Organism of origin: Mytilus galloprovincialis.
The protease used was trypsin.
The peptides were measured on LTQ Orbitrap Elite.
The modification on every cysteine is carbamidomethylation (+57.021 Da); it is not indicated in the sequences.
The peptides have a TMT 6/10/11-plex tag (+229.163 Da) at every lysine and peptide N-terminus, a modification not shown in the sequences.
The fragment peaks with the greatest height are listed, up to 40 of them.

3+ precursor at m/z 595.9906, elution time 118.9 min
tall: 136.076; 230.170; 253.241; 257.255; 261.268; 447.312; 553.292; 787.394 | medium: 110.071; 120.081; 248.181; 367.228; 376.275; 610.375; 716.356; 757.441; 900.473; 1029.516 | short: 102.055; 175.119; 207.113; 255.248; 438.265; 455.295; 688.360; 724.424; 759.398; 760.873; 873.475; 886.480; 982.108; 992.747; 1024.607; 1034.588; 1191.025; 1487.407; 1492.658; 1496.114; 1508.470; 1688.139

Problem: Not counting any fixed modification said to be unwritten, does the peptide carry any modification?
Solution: No, none to report.

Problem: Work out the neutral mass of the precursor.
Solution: Applying (m/z − 1.00728) × 3 yields 1784.950 Da.

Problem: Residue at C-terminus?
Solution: It is lysine (K).

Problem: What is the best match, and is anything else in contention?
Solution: HADYALEFYAK
Probability: 0.99
Runners-up: none in contention

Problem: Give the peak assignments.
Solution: 376.275 y1 | 447.312 y2 | 610.375 y3 | 757.441 y4 | 886.480 y5 | 367.228 b1 | 438.265 b2 | 553.292 b3 | 716.356 b4 | 787.394 b5 | 900.473 b6 | 1029.516 b7 | 688.360 a4 | 759.398 a5 | 102.055 imm E | 110.071 imm H | 120.081 imm F | 136.076 imm Y | 230.170 intact tag